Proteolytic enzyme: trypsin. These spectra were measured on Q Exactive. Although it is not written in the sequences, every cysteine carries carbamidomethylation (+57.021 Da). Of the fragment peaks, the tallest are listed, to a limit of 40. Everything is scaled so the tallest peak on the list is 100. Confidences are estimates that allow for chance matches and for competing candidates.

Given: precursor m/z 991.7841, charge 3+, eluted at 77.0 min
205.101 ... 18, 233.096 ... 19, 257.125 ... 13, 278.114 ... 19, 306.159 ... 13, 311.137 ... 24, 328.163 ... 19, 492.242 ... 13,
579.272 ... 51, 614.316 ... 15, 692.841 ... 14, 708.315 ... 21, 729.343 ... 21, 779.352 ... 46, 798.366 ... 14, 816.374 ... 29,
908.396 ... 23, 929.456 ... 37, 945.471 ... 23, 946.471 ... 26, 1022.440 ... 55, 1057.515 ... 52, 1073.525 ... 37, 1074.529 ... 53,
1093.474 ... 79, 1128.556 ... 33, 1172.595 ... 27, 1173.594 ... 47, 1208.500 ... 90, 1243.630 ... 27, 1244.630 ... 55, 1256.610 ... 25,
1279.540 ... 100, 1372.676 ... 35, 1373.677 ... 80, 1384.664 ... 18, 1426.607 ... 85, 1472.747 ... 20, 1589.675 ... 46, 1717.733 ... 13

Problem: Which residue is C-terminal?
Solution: Arginine, written R.

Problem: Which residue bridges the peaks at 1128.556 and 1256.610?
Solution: The interval measures 128.054 and matches glutamine (Q), residue mass 128.059.

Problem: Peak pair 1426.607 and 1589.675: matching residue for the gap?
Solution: The gap comes to 163.068. The residue that fits is tyrosine (Y), residue mass 163.063.

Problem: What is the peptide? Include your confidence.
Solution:
* KQDLEDSLQAQQYFADANEAESWMR (confidence 0.99)

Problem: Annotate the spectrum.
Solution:
internal QQ	257.125
y2	306.159
internal YF	311.137
internal QAQ	328.163
y3	492.242
y4	579.272
b5	614.316
b12(2+)	692.841
y5	708.315
b6	729.343
y6	779.352
b7-18	798.366
b7	816.374
y7	908.396
b8	929.456
y8	1022.440
b9	1057.515
y9	1093.474
b10	1128.556
y10	1208.500
b11	1256.610
y11	1279.540
b12	1384.664
y12	1426.607
y13	1589.675
y14	1717.733

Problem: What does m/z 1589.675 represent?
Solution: What appears at m/z 1589.675 is y13, namely the last 13 residues (YFADANEAESWMR), charge 1+.

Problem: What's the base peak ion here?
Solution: Ion y11 is the peak at m/z 1279.540: the last 11 residues (ADANEAESWMR), charge 1+.

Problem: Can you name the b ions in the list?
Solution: b5, b6, b7, b8, b9, b10, b11 and b12.

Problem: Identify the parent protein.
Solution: SH3 domain-containing protein (DPMN_194384, A0A9D3XYY4), residues 494 to 518 (not unique: other genes encoding it, 1).